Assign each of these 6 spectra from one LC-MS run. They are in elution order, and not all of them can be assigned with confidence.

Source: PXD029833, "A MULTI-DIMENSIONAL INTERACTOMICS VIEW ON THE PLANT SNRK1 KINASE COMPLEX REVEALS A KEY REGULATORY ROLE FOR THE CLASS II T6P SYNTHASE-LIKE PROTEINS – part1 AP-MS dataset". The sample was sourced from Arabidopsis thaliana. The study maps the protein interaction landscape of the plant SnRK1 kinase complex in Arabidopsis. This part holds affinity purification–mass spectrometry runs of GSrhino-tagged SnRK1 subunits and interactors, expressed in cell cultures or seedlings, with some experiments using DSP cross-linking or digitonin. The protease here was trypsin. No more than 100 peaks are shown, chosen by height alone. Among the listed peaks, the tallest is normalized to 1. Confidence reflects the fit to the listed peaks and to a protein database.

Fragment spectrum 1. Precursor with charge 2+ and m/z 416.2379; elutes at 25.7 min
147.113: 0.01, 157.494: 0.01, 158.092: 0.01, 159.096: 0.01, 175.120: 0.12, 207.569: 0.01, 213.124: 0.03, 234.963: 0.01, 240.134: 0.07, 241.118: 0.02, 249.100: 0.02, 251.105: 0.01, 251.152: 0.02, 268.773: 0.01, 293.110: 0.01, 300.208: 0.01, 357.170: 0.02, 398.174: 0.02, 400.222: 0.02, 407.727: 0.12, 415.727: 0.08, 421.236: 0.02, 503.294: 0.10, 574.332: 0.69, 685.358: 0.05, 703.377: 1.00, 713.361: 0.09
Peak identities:
* 703.38 = y7
* 574.33 = y6
* 407.73 = precursor-NH3++
* 175.12 = y1
* 503.29 = y5
* 240.13 = b2-H2O
* 685.36 = y7-H2O
* 241.12 = b2-NH3
* 400.22 = b4
* 158.09 = y1-NH3
Peptide candidates:
1) KEAAGISR [45%]
2) KEASQLR [45%]
The evidence is split between these peptides.

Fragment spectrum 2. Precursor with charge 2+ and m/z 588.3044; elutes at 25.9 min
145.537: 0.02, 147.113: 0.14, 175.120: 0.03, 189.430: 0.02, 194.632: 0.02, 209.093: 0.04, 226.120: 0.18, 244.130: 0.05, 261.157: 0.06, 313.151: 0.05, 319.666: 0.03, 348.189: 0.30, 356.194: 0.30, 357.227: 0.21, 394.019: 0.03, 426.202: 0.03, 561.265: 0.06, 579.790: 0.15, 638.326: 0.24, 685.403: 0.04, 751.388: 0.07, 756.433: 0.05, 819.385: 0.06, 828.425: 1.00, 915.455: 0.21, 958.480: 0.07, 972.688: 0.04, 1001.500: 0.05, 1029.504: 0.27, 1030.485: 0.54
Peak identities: no assignments
Peptide candidates: no reliable match

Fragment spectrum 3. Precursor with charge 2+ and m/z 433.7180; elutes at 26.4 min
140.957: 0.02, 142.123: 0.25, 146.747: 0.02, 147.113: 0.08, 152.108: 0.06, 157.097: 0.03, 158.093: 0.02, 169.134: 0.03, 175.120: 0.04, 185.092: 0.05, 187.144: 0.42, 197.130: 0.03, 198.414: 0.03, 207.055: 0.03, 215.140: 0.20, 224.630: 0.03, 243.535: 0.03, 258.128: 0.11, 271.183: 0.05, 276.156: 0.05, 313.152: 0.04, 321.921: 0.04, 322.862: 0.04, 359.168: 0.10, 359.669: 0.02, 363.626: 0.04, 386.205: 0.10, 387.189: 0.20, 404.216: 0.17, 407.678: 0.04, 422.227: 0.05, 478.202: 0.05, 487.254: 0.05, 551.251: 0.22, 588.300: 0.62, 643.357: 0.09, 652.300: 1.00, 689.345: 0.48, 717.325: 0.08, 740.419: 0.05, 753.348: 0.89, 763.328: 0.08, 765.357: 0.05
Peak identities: no assignments
Peptide candidates: unassigned

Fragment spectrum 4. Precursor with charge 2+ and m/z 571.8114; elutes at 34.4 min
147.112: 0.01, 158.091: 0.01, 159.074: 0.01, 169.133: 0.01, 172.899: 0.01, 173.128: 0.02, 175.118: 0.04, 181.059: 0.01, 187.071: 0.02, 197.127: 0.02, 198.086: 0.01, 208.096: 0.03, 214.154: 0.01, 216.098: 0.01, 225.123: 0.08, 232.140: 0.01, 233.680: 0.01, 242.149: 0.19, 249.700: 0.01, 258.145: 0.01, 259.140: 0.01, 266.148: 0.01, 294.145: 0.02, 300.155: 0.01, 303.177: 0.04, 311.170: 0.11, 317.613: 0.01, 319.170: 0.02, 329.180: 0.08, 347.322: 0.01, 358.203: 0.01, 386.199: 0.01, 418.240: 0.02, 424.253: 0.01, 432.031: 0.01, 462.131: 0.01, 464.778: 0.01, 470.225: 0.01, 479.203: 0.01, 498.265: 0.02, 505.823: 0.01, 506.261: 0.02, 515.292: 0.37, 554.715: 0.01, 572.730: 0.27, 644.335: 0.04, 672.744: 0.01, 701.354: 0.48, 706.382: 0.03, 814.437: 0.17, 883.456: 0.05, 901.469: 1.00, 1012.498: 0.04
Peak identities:
* 901.47 = y8
* 701.35 = y6
* 242.15 = b2
* 814.44 = y7
* 311.17 = b3-H2O
* 225.12 = b2-NH3
* 329.18 = b3
* 883.46 = y8-H2O
* 1012.50 = y9-NH3
* 175.12 = y1
* 506.26 = y9-H2O++
* 187.07 = GE internal
* 158.09 = y1-NH3
* 198.09 = QS-H2O internal
* 424.25 = b4-H2O
* 214.15 = a2
* 216.10 = QS internal
* 159.07 = GE-CO internal
Peptide candidates:
1) IQSIDKPGER [85%]
Matched intensity: 68%
Cleavages seen: 4 of 9

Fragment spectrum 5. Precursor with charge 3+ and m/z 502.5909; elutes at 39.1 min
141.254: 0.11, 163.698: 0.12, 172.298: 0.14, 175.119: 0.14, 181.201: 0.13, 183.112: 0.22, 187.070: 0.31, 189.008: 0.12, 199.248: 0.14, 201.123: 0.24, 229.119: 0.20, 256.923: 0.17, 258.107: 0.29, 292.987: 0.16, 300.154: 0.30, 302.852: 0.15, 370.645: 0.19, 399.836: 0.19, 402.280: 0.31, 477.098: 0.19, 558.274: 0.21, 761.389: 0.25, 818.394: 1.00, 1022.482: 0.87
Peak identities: no assignments
Peptide candidates: unassigned

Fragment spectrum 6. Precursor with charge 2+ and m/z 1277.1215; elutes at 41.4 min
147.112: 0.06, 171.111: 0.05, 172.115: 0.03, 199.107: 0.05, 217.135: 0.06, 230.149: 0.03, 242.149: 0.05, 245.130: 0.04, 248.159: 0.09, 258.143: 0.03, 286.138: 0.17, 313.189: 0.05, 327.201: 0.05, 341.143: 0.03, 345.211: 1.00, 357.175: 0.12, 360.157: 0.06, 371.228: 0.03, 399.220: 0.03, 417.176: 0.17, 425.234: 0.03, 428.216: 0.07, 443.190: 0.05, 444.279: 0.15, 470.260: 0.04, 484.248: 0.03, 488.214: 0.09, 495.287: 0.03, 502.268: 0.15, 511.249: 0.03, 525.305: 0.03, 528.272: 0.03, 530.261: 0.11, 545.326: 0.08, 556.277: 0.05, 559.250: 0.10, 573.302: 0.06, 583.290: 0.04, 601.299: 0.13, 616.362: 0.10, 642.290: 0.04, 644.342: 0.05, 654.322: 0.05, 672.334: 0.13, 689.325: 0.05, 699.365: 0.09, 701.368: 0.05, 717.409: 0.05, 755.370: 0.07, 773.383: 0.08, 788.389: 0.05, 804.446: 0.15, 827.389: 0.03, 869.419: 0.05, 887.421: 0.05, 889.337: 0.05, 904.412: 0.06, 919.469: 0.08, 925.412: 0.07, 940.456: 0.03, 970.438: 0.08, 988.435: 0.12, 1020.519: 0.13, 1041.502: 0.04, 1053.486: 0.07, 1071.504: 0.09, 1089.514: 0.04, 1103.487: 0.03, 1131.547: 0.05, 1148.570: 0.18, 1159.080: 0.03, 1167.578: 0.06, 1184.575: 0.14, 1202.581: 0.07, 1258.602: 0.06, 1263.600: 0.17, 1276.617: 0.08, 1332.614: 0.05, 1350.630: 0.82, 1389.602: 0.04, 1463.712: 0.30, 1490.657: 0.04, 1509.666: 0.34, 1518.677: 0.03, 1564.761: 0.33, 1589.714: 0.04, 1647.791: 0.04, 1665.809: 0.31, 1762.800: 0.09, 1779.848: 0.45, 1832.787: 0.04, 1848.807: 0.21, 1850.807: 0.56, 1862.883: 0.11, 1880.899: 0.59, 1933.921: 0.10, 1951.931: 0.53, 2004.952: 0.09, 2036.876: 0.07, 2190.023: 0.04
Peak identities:
* 345.21 = y3
* 1350.63 = y13
* 1880.90 = y18
* 1951.93 = y19
* 1779.85 = y17
* 1564.76 = y15
* 1665.81 = y16
* 1463.71 = y14
* 1148.57 = y11
* 1263.60 = y12
* 286.14 = LDG internal
* 417.18 = b4
* 502.27 = a5
* 444.28 = y4
* 804.45 = y8
* 1020.52 = y10
* 601.30 = b6
* 672.33 = b7
* 357.18 = DGLA internal
* 530.26 = b5
* 1862.88 = y18-H2O
* 616.36 = y6
* 1933.92 = y19-H2O
* 1071.50 = b11-H2O
* 2004.95 = y20-H2O
* 248.16 = y2
* 1276.62 = precursor++
* 919.47 = y9
* 545.33 = y5
* 773.38 = b8
* 755.37 = b8-H2O
* 1202.58 = y24-NH3++
* 217.14 = a2
* 147.11 = y1
* 573.30 = a6
* 360.16 = b3
* 654.32 = b7-H2O
* 644.34 = a7
* 327.20 = y3-H2O
* 887.42 = b9
* 171.11 = GL internal
* 1131.55 = y11-NH3
* 242.15 = GLA internal
* 717.41 = y7
* 1332.61 = y13-H2O
* 199.11 = PT internal
* 869.42 = b9-H2O
* 245.13 = b2
* 2190.02 = b22-H2O
* 583.29 = b6-H2O
* 1647.79 = y16-H2O
* 1089.51 = b11
* 399.22 = LDGL internal
* 230.15 = y2-H2O
Peptide candidates:
1) MLDGLAATNTTISDQTDSTATVPTK selected as M+1 [90%]
Matched intensity: 71%
Cleavages seen: 23 of 24